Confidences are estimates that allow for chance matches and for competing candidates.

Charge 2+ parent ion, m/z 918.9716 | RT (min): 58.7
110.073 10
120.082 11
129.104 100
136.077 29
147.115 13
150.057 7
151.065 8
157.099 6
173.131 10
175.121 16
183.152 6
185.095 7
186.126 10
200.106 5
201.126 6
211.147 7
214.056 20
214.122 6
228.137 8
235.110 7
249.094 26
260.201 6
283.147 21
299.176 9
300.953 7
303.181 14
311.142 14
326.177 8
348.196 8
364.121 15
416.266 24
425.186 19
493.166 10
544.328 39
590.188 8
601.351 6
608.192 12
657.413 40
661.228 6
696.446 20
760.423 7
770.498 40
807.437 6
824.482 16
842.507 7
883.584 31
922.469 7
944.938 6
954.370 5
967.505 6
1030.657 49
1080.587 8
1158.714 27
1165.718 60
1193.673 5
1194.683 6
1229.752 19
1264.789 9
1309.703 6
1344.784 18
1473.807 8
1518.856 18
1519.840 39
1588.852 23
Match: TM(+15.99)DEDAQFLLLQLQR
Confidence: confident
Mods: oxidation on M2
Molecular formula: C79H129N21O27S
Mass error: +10.8 ppm
Matched intensity: 43%
Neutral mass: 1835.929 Da
Assignments: 120.082 (imm. F) | 175.121 (y1) | 185.095 (b2-CH4SO) | 200.106 (internal AQ) | 249.094 (b2) | 303.181 (y2) | 364.121 (b3) | 416.266 (y3) | 493.166 (b4) | 544.328 (y4) | 590.188 (b5-H2O) | 608.192 (b5) | 657.413 (y5) | 661.228 (b6-H2O) | 770.498 (y6) | 883.584 (y7) | 954.370 (b8) | 1030.657 (y8) | 1158.714 (y9) | 1229.752 (y10) | 1344.784 (y11) | 1588.852 (y13)

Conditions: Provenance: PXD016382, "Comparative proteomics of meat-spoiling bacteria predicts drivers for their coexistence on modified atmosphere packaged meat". Sample conditions: material: bacterial cells; medium: meat simulation medium; time: exponential growth phase. Peptides were generated by digestion with trypsin. Fragmentation was carried out by HCD, with Q Exactive HF-X as the instrument.